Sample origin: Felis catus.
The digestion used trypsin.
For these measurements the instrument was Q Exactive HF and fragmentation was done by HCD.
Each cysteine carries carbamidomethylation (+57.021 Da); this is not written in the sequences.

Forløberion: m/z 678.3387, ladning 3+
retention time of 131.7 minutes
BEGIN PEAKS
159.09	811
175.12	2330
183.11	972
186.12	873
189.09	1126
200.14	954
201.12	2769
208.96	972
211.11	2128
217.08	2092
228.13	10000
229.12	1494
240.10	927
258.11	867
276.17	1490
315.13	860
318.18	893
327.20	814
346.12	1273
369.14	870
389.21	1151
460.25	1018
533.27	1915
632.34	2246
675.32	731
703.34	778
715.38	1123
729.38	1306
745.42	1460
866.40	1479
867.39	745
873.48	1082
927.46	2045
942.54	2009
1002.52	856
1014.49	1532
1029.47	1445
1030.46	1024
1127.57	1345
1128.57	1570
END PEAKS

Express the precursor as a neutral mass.
2031.994 Da, from (m/z − 1.00728) × 3.

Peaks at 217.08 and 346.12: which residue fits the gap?
Measured gap 129.04 versus residue mass 129.04: a match to glutamate (E).

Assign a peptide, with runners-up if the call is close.
SEEMQAVQQEQLVQETR
Certainty: probable, 90%

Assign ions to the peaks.
175.12 -> y1, 276.17 -> y2, 533.27 -> y4, 632.34 -> y5, 745.42 -> y6, 873.48 -> y7, 1002.52 -> y8, 217.08 -> b2, 346.12 -> b3, 189.09 -> a2
Probably mixed in: INVYYNEAAGNK [z=2] - 228.13 -> b2, 318.18 -> y3, 327.20 -> b3, 389.21 -> y4, 460.25 -> y5, 703.34 -> y7, 866.40 -> y8